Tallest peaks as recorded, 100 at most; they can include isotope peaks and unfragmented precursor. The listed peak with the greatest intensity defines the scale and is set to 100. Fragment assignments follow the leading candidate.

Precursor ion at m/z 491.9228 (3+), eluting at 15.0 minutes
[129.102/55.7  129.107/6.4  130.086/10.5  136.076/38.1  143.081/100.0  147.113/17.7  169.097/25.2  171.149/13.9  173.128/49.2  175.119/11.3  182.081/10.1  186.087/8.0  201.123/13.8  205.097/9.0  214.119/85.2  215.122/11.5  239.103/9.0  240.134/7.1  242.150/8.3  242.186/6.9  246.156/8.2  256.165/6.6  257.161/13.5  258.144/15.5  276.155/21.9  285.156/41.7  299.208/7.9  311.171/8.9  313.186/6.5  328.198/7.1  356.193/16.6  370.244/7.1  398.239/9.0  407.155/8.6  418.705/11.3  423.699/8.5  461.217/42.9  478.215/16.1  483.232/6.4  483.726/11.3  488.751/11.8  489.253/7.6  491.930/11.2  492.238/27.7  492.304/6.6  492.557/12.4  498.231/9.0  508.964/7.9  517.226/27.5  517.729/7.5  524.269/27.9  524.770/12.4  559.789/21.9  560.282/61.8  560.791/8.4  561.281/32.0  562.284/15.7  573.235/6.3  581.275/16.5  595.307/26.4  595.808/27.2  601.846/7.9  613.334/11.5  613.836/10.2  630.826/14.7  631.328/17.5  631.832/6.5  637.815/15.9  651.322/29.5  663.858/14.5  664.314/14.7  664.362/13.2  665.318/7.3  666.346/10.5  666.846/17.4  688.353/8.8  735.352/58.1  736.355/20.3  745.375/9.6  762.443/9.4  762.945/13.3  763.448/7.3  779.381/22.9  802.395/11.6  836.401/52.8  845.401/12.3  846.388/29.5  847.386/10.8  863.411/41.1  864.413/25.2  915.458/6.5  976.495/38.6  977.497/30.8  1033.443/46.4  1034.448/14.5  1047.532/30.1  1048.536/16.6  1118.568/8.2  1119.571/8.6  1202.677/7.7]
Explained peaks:
147.11 y1 +K
276.16 y2 +E
478.22 y4 +SD
664.31 y5 +K[Carboxymethyl]
735.35 y6 +A
863.41 y7 +Q
976.50 y8 +L
488.75 y8^2
1047.53 y9 +A
524.27 y9^2
1118.57 y10 +A
559.79 y10^2
595.31 y11^2 +A
630.83 y12^2 +A
666.35 y13^2 +A
143.08 b2 +AA
214.12 b3 +A
285.16 b4 +A
356.19 b5 +A
129.10 y1-18
130.09 y1-17
258.14 y2-18
845.40 y7-18
846.39 y7-17
423.70 y7-17^2
257.16 a4
328.20 a5
242.15 internal LQ
256.17 internal AAL
313.19 internal ALQ
215.12 b3 isotope
489.25 y8^2 isotope
524.77 y9^2 isotope
595.81 y11^2 isotope
631.33 y12^2 isotope
631.83 y12^2 2nd isotope
665.32 y5 isotope
736.36 y6 isotope
847.39 y7-17 isotope
864.41 y7 isotope
977.50 y8 isotope
1048.54 y9 isotope
1119.57 y10 isotope
Leading candidate: AAAAAAALQAK[Carboxymethyl]SDEK (75%); alternatively anything else (25%)

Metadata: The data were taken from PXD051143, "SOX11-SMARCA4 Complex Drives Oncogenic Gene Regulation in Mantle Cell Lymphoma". Sample: Homo sapiens. The sample: strain: JVM2; material: nuclear protein extract; genotype: BioID2-SOX11 fusion; treatment: doxycycline 0.1 ug/mL and biotin 50 uM; time: 24 h; extract: streptavidin pull-down of biotinylated proteins. Protease: trypsin. Fragmentation: HCD; instrument: Orbitrap Fusion Lumos.